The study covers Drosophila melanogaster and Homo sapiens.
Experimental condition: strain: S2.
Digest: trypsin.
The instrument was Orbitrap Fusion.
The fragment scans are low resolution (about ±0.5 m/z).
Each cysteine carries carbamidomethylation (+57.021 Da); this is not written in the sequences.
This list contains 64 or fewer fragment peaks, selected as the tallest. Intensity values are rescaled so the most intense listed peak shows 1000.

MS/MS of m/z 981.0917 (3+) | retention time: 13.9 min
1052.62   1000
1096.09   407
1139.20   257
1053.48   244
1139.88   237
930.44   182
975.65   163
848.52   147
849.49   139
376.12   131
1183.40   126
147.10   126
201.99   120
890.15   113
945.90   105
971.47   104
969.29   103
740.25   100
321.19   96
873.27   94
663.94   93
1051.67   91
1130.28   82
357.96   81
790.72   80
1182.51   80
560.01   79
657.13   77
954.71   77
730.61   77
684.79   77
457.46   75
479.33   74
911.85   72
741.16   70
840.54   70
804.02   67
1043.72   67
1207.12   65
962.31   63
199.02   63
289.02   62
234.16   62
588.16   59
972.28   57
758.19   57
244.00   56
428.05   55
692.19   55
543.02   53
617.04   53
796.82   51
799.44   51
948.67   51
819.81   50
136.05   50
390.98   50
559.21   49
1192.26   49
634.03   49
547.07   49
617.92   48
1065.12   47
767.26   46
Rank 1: SSNSSNSSSPFYRPEPSSSTN[Deamidated]ASSSSSSK (probable)
Modifications: deamidation on N21; Calculated monoisotopic mass: 2940.2493 Da; Share of listed intensity explained: 41%; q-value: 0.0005; Species: Drosophila melanogaster; Precursor neutral mass: 2940.253 Da; Order not fixed by the main ion series: S1-N3, S5-N6, P10-F11, Y12-S17, S18-N21, A22-S26
Labelled peaks:
1052.62   1000 "y20(2+)"
1096.09   407 "y21(2+)"
1139.20   257 "?"
1053.48   244 "?"
1139.88   237 "y22(2+)"
930.44   182 "y18(2+)"
975.65   163 "?"
848.52   147 "?"
849.49   139 "?"
376.12   131 "b4"
1183.40   126 "y23(2+)"
147.10   126 "y1"
201.99   120 "?"
890.15   113 "?"
945.90   105 "?"
971.47   104 "?"
969.29   103 "?"
740.25   100 "y8"
321.19   96 "y3"
873.27   94 "?"
663.94   93 "?"
1051.67   91 "?"
1130.28   82 "y12"
357.96   81 "b4-18"
790.72   80 "?"
1182.51   80 "?"
560.01   79 "?"
657.13   77 "?"
954.71   77 "?"
730.61   77 "?"
684.79   77 "?"
457.46   75 "?"
479.33   74 "?"
911.85   72 "?"
741.16   70 "?"
840.54   70 "?"
804.02   67 "?"
1043.72   67 "?"
1207.12   65 "?"
962.31   63 "?"
199.02   63 "?"
289.02   62 "b3"
234.16   62 "y2"
588.16   59 "?"
972.28   57 "?"
758.19   57 "?"
244.00   56 "?"
428.05   55 "?"
692.19   55 "?"
543.02   53 "?"
617.04   53 "?"
796.82   51 "?"
799.44   51 "?"
948.67   51 "?"
819.81   50 "?"
136.05   50 "imm(Y)"
390.98   50 "?"
559.21   49 "b6-18"
1192.26   49 "?"
634.03   49 "?"
547.07   49 "?"
617.92   48 "?"
1065.12   47 "?"
767.26   46 "?"